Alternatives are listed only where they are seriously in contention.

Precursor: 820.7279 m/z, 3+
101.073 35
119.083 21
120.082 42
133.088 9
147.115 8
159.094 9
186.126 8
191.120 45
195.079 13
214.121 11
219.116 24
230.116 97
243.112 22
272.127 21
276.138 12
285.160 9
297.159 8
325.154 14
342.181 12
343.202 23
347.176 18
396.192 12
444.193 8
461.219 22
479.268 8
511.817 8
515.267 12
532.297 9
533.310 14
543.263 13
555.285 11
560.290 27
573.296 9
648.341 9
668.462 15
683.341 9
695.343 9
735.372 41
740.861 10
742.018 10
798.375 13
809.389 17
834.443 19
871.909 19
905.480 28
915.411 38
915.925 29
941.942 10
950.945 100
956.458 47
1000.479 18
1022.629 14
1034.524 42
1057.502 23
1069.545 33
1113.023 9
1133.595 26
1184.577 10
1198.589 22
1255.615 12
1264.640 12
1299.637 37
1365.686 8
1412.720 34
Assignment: AFQNVASFDDTMVEAVSDETRK
Confidence: 0.99
Intensity explained: 55%
Backbone bonds with an ion: 17 of 21
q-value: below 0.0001
Source protein: Universal stress protein (KII88_08655, A0AB35G1F1)
Protein's organism: Leuconostoc gelidum
Stretches of unproven order: A1-F2, A6-S7, E19-R21
What each peak is: 101.073 (imm(Q)) | 120.082 (imm(F)) | 147.115 (y1) | 186.126 (internal-NV-CO) | 191.120 (a2) | 214.121 (internal-NV) | 219.116 (b2) | 243.112 (internal-QN) | 276.138 (internal-FQ) | 285.160 (internal-NVA) | 342.181 (internal-QNV) | 347.176 (b3) | 444.193 (b4-NH3) | 461.219 (b4) | 532.297 (a5) | 533.310 (y4) | 543.263 (b5-NH3) | 560.290 (b5) | 648.341 (y5) | 683.341 (y12++) | 735.372 (y6) | 740.861 (y13++) | 798.375 (y14++) | 834.443 (y7) | 871.909 (y15++) | 905.480 (y8) | 941.942 (y17-H2O++) | 950.945 (y17++) | 1000.479 (y18++) | 1034.524 (y9) | 1057.502 (y19++) | 1113.023 (y20-NH3++) | 1133.595 (y10) | 1264.640 (y11) | 1365.686 (y12)
Likely also present: TQLTEIFNTDNAFK (2+), giving 230.116 (b2) | 343.202 (b3) | 479.268 (y4) | 573.296 (b5) | 695.343 (y6) | 809.389 (y7) | 956.458 (y8) | 1069.545 (y9) | 1198.589 (y10) | 1299.637 (y11) | 1412.720 (y12)

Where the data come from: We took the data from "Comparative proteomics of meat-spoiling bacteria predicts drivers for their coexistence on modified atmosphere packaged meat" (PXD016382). The sample: material: bacterial cells; medium: meat simulation medium; time: exponential growth phase. The protein sample was treated with trypsin for digestion. Fragmentation by HCD; spectra measured on Q Exactive HF-X.